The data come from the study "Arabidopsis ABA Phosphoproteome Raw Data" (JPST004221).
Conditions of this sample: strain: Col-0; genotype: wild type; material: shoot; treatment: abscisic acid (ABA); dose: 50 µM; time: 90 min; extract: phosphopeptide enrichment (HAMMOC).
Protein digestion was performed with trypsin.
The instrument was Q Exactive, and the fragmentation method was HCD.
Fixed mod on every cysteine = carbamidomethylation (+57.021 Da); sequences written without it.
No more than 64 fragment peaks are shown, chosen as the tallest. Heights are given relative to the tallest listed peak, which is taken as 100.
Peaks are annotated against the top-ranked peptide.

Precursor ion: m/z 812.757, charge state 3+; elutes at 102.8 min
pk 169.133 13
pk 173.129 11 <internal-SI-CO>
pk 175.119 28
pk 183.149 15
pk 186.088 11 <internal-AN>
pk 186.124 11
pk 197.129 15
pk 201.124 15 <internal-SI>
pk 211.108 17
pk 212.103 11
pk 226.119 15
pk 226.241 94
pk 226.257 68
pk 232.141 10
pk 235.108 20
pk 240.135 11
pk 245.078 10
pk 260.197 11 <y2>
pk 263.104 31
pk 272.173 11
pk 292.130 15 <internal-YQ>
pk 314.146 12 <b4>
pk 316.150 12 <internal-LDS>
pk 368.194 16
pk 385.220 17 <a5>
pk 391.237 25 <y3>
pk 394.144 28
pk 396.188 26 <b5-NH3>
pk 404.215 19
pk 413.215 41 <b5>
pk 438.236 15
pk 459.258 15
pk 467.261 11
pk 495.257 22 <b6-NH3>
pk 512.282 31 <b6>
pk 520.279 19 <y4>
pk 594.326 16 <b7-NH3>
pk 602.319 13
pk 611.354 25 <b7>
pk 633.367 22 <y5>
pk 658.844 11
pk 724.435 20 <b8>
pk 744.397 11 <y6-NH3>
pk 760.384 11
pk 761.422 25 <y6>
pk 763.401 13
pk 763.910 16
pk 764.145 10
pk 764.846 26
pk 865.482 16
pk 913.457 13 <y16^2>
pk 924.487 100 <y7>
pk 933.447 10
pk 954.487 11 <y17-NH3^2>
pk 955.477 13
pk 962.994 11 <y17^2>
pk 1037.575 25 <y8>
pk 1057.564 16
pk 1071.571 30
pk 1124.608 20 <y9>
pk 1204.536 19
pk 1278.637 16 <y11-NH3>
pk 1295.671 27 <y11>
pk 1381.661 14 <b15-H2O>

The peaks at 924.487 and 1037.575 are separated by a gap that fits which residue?
The gap equals 113.088 and corresponds to leucine or isoleucine (L/I), which has a residue mass of 113.084.

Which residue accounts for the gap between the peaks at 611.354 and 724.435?
The interval measures 113.081 and matches leucine or isoleucine (L/I), residue mass 113.084.

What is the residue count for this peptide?
Residues: 23.

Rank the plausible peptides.
AGANVVVLDSSQGNSIYQLEMIK
Match confidence: 0.99

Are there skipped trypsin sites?
No.

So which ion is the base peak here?
m/z 924.487 corresponds to y7, i.e. the last 7 residues (YQLEMIK), charge 1+.